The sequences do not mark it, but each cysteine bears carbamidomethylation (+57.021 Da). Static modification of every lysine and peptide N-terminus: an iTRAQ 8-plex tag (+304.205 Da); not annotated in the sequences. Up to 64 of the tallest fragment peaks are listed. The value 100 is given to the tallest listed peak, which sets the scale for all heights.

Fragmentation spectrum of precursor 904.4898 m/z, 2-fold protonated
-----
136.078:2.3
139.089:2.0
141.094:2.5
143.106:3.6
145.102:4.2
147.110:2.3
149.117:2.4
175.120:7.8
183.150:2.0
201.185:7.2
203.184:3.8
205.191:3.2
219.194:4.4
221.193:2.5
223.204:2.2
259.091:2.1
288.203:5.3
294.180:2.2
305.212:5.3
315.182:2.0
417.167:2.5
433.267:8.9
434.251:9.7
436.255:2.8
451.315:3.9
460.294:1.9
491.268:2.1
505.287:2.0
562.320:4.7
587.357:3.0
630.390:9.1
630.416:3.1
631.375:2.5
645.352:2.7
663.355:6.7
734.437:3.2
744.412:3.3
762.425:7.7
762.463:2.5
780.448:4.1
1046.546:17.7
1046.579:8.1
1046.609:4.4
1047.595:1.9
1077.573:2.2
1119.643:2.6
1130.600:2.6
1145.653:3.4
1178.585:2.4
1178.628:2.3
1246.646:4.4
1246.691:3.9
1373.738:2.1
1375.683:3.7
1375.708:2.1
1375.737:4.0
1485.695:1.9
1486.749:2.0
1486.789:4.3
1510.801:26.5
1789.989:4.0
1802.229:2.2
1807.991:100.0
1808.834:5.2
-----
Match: QETVPFGDAVLATR
Probability correct: 0.99
Other contenders: nothing close
Mods: only the fixed ones
Theoretical neutral mass: 1806.9783 Da
Source protein: Glutamine-dependent NAD(+) synthetase (NADSYN1, A0ABI7W2E5)
Residues the ladder does not order: P5-D8, A9-V10, L11-T13
Identified fragments: {"175.12": "y1 +R", "460.29": "y4 +LAT", "630.39": "y6 +AV", "1046.58": "y10", "1145.65": "y11 +V", "1246.69": "y12 +T", "1375.71": "y13 +E", "433.27": "b1 +Q", "562.32": "b2 +E", "663.36": "b3 +T", "762.43": "b4 +V", "1178.59": "b8", "645.35": "b3-18", "744.41": "b4-18", "1046.55": "b7-17", "734.44": "a4", "1807.99": "precursor", "305.21": "whole tag"}

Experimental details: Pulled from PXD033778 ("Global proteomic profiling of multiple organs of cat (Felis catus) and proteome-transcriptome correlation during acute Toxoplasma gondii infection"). In terms of species, the sample is from Felis catus. Sample details: time: 7 days post-infection. Proteins were proteolysed with trypsin. Data acquired on TripleTOF 5600.